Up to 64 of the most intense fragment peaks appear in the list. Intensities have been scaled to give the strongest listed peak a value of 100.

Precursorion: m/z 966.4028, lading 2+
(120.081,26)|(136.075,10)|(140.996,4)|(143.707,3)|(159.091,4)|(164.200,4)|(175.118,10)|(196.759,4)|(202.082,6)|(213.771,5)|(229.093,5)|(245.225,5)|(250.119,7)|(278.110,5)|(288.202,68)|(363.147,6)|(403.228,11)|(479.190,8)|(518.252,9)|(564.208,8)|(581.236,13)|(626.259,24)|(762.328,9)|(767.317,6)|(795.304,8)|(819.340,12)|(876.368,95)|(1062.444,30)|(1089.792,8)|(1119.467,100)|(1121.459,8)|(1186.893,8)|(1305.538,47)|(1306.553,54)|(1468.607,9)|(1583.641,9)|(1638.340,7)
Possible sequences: {"FSNNYWGWGGEDDDLR with an M+1 precursor": 0.90}
Share of listed intensity explained: 85%; Backbone bonds with an ion: 11 of 15; Protein's organism: Homo sapiens; Order taken from the database: F1-N4, E11-D12
Ion assignments: F immonium at 120.081; Y immonium at 136.075; W immonium at 159.091; y1 at 175.118; internal SN at 202.082; internal NN at 229.093; internal NY-CO at 250.119; internal NY at 278.110; y2 at 288.202; y3 at 403.228; internal SNNY at 479.190; y4 at 518.252; b5 at 626.259; y6 at 762.328; b6-NH3 at 795.304; y7 at 819.340; y8 at 876.368; y9 at 1062.444; y10 at 1119.467; y11 at 1305.538; y11 iso1 at 1306.553; y12 at 1468.607

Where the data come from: The analysed material came from Homo sapiens. Fragmentation technique: HCD.